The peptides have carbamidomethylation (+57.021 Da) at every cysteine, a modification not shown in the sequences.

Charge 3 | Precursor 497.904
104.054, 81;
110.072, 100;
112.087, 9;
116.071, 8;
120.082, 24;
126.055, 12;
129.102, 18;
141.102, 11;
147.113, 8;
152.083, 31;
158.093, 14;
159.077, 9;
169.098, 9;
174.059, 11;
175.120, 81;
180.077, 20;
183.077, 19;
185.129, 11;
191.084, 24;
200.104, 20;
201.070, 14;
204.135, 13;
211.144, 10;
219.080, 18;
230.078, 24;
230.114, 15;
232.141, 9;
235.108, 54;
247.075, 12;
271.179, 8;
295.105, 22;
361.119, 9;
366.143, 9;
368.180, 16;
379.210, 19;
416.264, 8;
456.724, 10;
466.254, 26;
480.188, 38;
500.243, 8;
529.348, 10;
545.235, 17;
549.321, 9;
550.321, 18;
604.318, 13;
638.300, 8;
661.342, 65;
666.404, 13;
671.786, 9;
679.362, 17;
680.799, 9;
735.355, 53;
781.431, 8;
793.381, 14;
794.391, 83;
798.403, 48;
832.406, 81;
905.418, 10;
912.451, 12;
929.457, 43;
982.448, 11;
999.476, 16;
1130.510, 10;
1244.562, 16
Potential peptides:
* DFTGAAPPPGDGPHR, highly likely
PTMs: none; Molecular formula: C65H94N20O21; Bonds covered: 6 of 14; Source protein: Kinase inhibitor (SRIMR7_32150, A0ABY3ZAL4); Residues: 117-131; Protein's organism: Streptomyces rimosus; Precursor neutral mass: 1490.690 Da; Residues the ladder does not order: D1-A6, G10-D11, G12-H14
Fragment assignments:
y1	175.120
y4	466.254
y6	638.300
y7	735.355
y7 2+	368.180
y8	832.406
y9	929.457
y1-NH3	158.093
y9-NH3 2+	456.724
b6-H2O	545.235
a2	235.108
internal GAA	200.104
internal GDG	230.078
internal TGA	230.114
imm(H)	110.072
imm(R-NH3)	112.087
imm(F)	120.082

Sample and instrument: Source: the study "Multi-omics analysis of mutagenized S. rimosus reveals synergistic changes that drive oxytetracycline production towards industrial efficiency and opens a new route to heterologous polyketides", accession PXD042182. Source species: Streptomyces rimosus subsp. rimosus. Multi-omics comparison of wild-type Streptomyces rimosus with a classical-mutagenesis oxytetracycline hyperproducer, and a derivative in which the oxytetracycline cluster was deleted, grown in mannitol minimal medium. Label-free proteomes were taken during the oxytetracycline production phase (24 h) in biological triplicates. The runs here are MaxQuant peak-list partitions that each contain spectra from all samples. Conditions of this sample: material: cells. Digest: trypsin. Data acquired on Q Exactive HF. Where isotope peaks gave a fragment's charge, it was converted to its singly charged m/z.